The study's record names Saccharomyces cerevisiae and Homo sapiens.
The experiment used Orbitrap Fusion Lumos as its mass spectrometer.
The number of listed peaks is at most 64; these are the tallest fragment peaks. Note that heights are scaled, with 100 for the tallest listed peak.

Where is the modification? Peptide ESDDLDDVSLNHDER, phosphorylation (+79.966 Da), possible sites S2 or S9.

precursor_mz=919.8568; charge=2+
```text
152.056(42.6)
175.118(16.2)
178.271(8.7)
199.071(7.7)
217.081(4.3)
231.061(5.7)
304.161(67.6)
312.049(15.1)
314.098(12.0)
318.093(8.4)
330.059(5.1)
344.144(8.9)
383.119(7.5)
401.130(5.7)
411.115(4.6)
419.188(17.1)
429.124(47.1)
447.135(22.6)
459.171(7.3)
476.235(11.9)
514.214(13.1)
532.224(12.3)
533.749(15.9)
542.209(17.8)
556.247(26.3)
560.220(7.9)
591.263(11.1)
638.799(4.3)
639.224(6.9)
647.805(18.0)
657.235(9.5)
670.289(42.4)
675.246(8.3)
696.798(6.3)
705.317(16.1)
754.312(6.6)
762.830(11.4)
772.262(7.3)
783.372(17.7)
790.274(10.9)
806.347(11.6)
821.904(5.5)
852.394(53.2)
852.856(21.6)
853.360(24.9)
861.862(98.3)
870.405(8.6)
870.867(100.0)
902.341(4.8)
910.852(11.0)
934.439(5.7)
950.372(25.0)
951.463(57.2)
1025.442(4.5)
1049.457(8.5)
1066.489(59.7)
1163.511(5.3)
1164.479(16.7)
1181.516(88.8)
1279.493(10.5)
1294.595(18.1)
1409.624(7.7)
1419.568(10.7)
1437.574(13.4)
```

When tested against b4 at 447.135, b7 at 790.274 and y7 at 950.372, the placement at S9 holds and the placement at S2 does not. Localized to S9: ESDDLDDVS[+79.9663]LNHDER.

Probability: 99%
What each peak is: y1 175.12, y2 304.16, y3 419.19, y4 556.25, y5 670.29, y6 783.37, y7 950.37, y10 1279.49, y11 2+ 696.80, y12 2+ 754.31, b2 217.08, b4 447.14, b5 560.22, b6 675.25, b7 790.27, y7-H3PO4 852.39, y8-H3PO4 951.46, y8-H3PO4 2+ 476.24, y9-H3PO4 1066.49, y9-H3PO4 2+ 533.75, y10-H3PO4 1181.52, y10-H3PO4 2+ 591.26, y11-H3PO4 1294.60, y11-H3PO4 2+ 647.81, y12-H3PO4 1409.62, y12-H3PO4 2+ 705.32, y13-H3PO4 2+ 762.83, y14-H3PO4 2+ 806.35, b2-H2O 199.07, b3-H2O 314.10, b4-H2O 429.12, b5-H2O 542.21, b6-H2O 657.24, b7-H2O 772.26, b13-H3PO4 1437.57, a5 532.22, parent-H3PO4 2+ 870.87, parent-H2O 2+ 910.85, int DD 231.06, int SDD 318.09, int DDL 344.14, int DDLD 459.17